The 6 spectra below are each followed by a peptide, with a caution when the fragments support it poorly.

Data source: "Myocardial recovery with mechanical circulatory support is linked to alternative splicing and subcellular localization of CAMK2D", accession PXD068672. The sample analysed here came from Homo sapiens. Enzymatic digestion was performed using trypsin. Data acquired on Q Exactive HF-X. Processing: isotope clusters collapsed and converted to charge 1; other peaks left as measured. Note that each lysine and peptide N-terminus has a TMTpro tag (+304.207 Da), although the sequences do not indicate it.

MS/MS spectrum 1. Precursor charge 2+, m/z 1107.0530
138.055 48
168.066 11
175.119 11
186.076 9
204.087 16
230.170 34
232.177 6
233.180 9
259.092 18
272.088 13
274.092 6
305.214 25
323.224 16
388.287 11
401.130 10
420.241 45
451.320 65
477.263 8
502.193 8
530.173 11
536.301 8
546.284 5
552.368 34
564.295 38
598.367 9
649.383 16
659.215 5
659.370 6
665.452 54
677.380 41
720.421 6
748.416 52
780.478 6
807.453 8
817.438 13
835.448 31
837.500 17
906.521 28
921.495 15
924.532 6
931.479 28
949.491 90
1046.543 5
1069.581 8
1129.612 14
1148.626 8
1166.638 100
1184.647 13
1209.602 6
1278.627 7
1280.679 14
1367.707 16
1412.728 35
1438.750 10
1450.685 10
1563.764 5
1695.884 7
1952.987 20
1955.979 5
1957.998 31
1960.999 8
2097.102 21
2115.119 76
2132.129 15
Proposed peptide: DGSLASNPYS[+79.9663]GDLTK
Est. probability: 0.99
Annotated peaks:
138.055 48 ?
168.066 11 ?
175.119 11 ?
186.076 9 ?
204.087 16 ?
230.170 34 ?
232.177 6 ?
233.180 9 ?
259.092 18 ?
272.088 13 ?
274.092 6 ?
305.214 25 cleaved tag
323.224 16 ?
388.287 11 ?
401.130 10 ?
420.241 45 b1
451.320 65 y1
477.263 8 b2
502.193 8 ?
530.173 11 ?
536.301 8 a3
546.284 5 b3-H2O
552.368 34 y2
564.295 38 b3
598.367 9 ?
649.383 16 a4
659.215 5 ?
659.370 6 b4-H2O
665.452 54 y3
677.380 41 b4
720.421 6 a5
748.416 52 b5
780.478 6 y4
807.453 8 a6
817.438 13 b6-H2O
835.448 31 b6
837.500 17 y5
906.521 28 y6-H3PO4
921.495 15 a7
924.532 6 ?
931.479 28 b7-H2O
949.491 90 b7
1046.543 5 b8
1069.581 8 y7-H3PO4
1129.612 14 ?
1148.626 8 ?
1166.638 100 y8-H3PO4
1184.647 13 ?
1209.602 6 b9
1278.627 7 b10-H3PO4
1280.679 14 y9-H3PO4
1367.707 16 y10-H3PO4
1412.728 35 ?
1438.750 10 y11-H3PO4
1450.685 10 b12-H3PO4
1563.764 5 b13-H3PO4
1695.884 7 y14-H3PO4
1952.987 20 ?
1955.979 5 ?
1957.998 31 ?
1960.999 8 ?
2097.102 21 ?
2115.119 76 ?
2132.129 15 ?

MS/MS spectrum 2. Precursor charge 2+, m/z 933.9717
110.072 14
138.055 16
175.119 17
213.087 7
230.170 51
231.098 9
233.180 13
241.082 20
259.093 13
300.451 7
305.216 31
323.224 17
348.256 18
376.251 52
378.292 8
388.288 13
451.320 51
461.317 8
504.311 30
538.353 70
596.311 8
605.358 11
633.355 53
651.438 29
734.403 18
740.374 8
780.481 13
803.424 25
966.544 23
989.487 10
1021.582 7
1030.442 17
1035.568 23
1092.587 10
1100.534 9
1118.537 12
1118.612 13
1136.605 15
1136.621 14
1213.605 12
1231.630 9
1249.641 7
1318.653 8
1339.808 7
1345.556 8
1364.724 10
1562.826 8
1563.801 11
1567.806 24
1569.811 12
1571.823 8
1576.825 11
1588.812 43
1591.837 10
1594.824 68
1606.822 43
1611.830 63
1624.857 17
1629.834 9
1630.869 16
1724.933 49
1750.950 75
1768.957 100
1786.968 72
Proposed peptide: AQETS[+79.9663]GEEISK
Est. probability: 0.99
Annotated peaks:
110.072 14 ?
138.055 16 ?
175.119 17 ?
213.087 7 ?
230.170 51 ?
231.098 9 ?
233.180 13 ?
241.082 20 ?
259.093 13 ?
300.451 7 ?
305.216 31 cleaved tag
323.224 17 ?
348.256 18 a1
376.251 52 b1
378.292 8 ?
388.288 13 ?
451.320 51 y1
461.317 8 ?
504.311 30 b2
538.353 70 y2
596.311 8 ?
605.358 11 a3
633.355 53 b3
651.438 29 y3
734.403 18 b4
740.374 8 ?
780.481 13 y4
803.424 25 b5-H3PO4
966.544 23 y6
989.487 10 b7-H3PO4
1021.582 7 ?
1030.442 17 ?
1035.568 23 y7-H3PO4
1092.587 10 ?
1100.534 9 ?
1118.537 12 b8-H3PO4
1118.612 13 ?
1136.605 15 y8-H3PO4
1136.621 14 ?
1213.605 12 ?
1231.630 9 ?
1249.641 7 ?
1318.653 8 b10-H3PO4
1339.808 7 ?
1345.556 8 ?
1364.724 10 ?
1562.826 8 ?
1563.801 11 ?
1567.806 24 ?
1569.811 12 ?
1571.823 8 ?
1576.825 11 ?
1588.812 43 ?
1591.837 10 ?
1594.824 68 ?
1606.822 43 ?
1611.830 63 ?
1624.857 17 ?
1629.834 9 ?
1630.869 16 ?
1724.933 49 ?
1750.950 75 ?
1768.957 100 ?
1786.968 72 ?

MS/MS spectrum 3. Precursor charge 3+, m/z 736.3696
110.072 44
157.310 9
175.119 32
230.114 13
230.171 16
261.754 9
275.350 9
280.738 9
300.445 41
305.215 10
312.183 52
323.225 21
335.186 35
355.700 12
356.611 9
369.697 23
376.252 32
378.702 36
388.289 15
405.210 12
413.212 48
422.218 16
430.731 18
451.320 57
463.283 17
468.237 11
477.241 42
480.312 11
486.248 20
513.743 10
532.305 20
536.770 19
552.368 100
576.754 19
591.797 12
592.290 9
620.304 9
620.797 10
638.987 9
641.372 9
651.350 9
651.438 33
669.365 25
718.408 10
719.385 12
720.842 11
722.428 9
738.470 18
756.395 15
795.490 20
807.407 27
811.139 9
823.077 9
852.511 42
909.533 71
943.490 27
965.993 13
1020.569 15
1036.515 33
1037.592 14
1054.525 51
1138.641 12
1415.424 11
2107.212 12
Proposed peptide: ASS[+79.9663]HSSQTQGGGSVTK
Est. probability: 0.95
Annotated peaks:
110.072 44 imm H
157.310 9 ?
175.119 32 ?
230.114 13 QT internal
230.171 16 ?
261.754 9 ?
275.350 9 ?
280.738 9 ?
300.445 41 ?
305.215 10 cleaved tag
312.183 52 ?
323.225 21 ?
335.186 35 b4-H3PO4^2+
355.700 12 ?
356.611 9 ?
369.697 23 ?
376.252 32 b1
378.702 36 b5-H3PO4^2+
388.289 15 ?
405.210 12 ?
413.212 48 ?
422.218 16 b6-H3PO4^2+
430.731 18 ?
451.320 57 y1
463.283 17 b2
468.237 11 ?
477.241 42 ?
480.312 11 ?
486.248 20 b7-H3PO4^2+
513.743 10 ?
532.305 20 b3-H3PO4
536.770 19 b8-H3PO4^2+
552.368 100 y2
576.754 19 b8-H2O^2+
591.797 12 ?
592.290 9 ?
620.304 9 ?
620.797 10 ?
638.987 9 ?
641.372 9 ?
651.350 9 ?
651.438 33 y3
669.365 25 b4-H3PO4
718.408 10 ?
719.385 12 ?
720.842 11 ?
722.428 9 ?
738.470 18 y4
756.395 15 b5-H3PO4
795.490 20 y5
807.407 27 ?
811.139 9 ?
823.077 9 ?
852.511 42 y6
909.533 71 y7
943.490 27 ?
965.993 13 ?
1020.569 15 y8-NH3
1036.515 33 ?
1037.592 14 y8
1054.525 51 ?
1138.641 12 y9
1415.424 11 ?
2107.212 12 ?

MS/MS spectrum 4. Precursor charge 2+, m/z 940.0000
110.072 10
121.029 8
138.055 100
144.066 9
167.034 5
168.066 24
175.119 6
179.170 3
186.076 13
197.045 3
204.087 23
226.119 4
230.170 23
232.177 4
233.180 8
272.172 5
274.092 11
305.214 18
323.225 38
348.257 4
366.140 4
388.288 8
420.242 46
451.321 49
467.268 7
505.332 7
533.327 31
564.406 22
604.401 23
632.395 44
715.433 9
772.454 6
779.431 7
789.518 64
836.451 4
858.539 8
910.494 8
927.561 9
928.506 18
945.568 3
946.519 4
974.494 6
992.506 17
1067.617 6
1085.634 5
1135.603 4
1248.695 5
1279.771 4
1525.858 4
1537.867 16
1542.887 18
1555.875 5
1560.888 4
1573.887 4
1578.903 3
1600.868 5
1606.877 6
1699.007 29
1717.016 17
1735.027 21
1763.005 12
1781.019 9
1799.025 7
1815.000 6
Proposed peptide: DLVM[+15.9949]GSS[+79.9663]PQLK
Est. probability: 0.90
Other contenders: DLVM[+15.9949]GS[+79.9663]SPQLK (prob. 0.05)
Positional isomers that this scan does not fully resolve.
Annotated peaks, assuming the first:
110.072 10 ?
121.029 8 ?
138.055 100 ?
144.066 9 ?
167.034 5 ?
168.066 24 ?
175.119 6 ?
179.170 3 ?
186.076 13 ?
197.045 3 ?
204.087 23 ?
226.119 4 ?
230.170 23 ?
232.177 4 ?
233.180 8 ?
272.172 5 ?
274.092 11 ?
305.214 18 cleaved tag
323.225 38 ?
348.257 4 ?
366.140 4 ?
388.288 8 ?
420.242 46 b1
451.321 49 y1
467.268 7 ?
505.332 7 a2
533.327 31 b2
564.406 22 y2
604.401 23 a3
632.395 44 b3
715.433 9 b4-CH4SO
772.454 6 b5-CH4SO
779.431 7 b4
789.518 64 y4
836.451 4 b5
858.539 8 y5-H3PO4
910.494 8 ?
927.561 9 ?
928.506 18 ?
945.568 3 y6-H3PO4
946.519 4 ?
974.494 6 ?
992.506 17 b7-H3PO4
1067.617 6 ?
1085.634 5 ?
1135.603 4 ?
1248.695 5 y9-H3PO4
1279.771 4 ?
1525.858 4 ?
1537.867 16 ?
1542.887 18 ?
1555.875 5 ?
1560.888 4 ?
1573.887 4 ?
1578.903 3 ?
1600.868 5 ?
1606.877 6 ?
1699.007 29 ?
1717.016 17 ?
1735.027 21 ?
1763.005 12 ?
1781.019 9 ?
1799.025 7 ?
1815.000 6 ?

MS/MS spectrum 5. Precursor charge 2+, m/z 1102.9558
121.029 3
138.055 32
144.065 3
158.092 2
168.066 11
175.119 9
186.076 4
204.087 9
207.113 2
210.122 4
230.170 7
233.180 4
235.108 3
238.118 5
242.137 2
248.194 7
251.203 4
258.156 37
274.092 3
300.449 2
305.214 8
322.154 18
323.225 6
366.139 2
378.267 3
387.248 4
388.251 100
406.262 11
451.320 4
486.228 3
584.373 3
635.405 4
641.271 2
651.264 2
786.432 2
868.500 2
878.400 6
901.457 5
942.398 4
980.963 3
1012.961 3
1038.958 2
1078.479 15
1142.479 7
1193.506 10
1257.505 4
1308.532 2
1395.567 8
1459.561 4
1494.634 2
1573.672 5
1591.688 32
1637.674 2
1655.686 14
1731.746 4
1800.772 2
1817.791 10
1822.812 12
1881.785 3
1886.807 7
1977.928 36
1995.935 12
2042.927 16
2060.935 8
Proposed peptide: T[+79.9663]PVSDDAESTSM[+15.9949]FDM[+15.9949]R
Est. probability: 0.80
Other contenders: TPVS[+79.9663]DDAESTSM[+15.9949]FDM[+15.9949]R (prob. 0.10)
Positional isomers that this scan does not fully resolve.
Annotated peaks, assuming the first:
121.029 3 ?
138.055 32 ?
144.065 3 ?
158.092 2 y1-NH3
168.066 11 ?
175.119 9 y1
186.076 4 ?
204.087 9 ?
207.113 2 ?
210.122 4 ?
230.170 7 ?
233.180 4 ?
235.108 3 ?
238.118 5 ?
242.137 2 ?
248.194 7 ?
251.203 4 ?
258.156 37 y2-CH4SO
274.092 3 ?
300.449 2 ?
305.214 8 cleaved tag
322.154 18 y2
323.225 6 ?
366.139 2 ?
378.267 3 ?
387.248 4 ?
388.251 100 ?
406.262 11 ?
451.320 4 ?
486.228 3 b1
584.373 3 b3-H3PO4
635.405 4 ?
641.271 2 ?
651.264 2 ?
786.432 2 b5-H3PO4
868.500 2 ?
878.400 6 ?
901.457 5 b6-H3PO4
942.398 4 y8-CH4SO
980.963 3 ?
1012.961 3 ?
1038.958 2 ?
1078.479 15 ?
1142.479 7 y10-CH4SO
1193.506 10 ?
1257.505 4 y11-CH4SO
1308.532 2 ?
1395.567 8 ?
1459.561 4 y13-CH4SO
1494.634 2 ?
1573.672 5 ?
1591.688 32 ?
1637.674 2 ?
1655.686 14 y15-CH4SO
1731.746 4 ?
1800.772 2 ?
1817.791 10 ?
1822.812 12 ?
1881.785 3 ?
1886.807 7 ?
1977.928 36 ?
1995.935 12 ?
2042.927 16 ?
2060.935 8 ?

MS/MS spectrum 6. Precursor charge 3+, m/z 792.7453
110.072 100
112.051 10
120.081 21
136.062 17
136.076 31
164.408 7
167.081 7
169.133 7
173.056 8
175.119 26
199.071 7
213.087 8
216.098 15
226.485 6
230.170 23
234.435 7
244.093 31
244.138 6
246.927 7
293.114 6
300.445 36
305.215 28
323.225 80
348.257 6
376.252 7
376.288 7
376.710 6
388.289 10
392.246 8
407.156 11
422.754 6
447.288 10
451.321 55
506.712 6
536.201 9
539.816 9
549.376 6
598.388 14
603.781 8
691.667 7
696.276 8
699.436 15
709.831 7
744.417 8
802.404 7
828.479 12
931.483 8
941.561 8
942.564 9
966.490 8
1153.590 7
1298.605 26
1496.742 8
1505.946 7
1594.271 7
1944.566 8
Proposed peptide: DHLVTAY[+79.9663]NHLFETK
Est. probability: 0.70
Other contenders: DHLVT[+79.9663]AYNHLFETK (prob. 0.15)
Positional isomers that this scan does not fully resolve.
Annotated peaks, assuming the first:
110.072 100 imm H
112.051 10 ?
120.081 21 imm F
136.062 17 ?
136.076 31 imm Y
164.408 7 ?
167.081 7 ?
169.133 7 ?
173.056 8 ?
175.119 26 ?
199.071 7 ?
213.087 8 ?
216.098 15 ?
226.485 6 ?
230.170 23 ?
234.435 7 ?
244.093 31 ?
244.138 6 ?
246.927 7 ?
293.114 6 ?
300.445 36 ?
305.215 28 cleaved tag
323.225 80 ?
348.257 6 ?
376.252 7 ?
376.288 7 ?
376.710 6 ?
388.289 10 ?
392.246 8 a1
407.156 11 ?
422.754 6 ?
447.288 10 ?
451.321 55 y1
506.712 6 ?
536.201 9 ?
539.816 9 y6^2+
549.376 6 ?
598.388 14 ?
603.781 8 ?
691.667 7 ?
696.276 8 ?
699.436 15 ?
709.831 7 b9-NH3^2+
744.417 8 ?
802.404 7 ?
828.479 12 y4
931.483 8 ?
941.561 8 y5
942.564 9 y5 13C
966.490 8 ?
1153.590 7 ?
1298.605 26 b8
1496.742 8 ?
1505.946 7 ?
1594.271 7 ?
1944.566 8 ?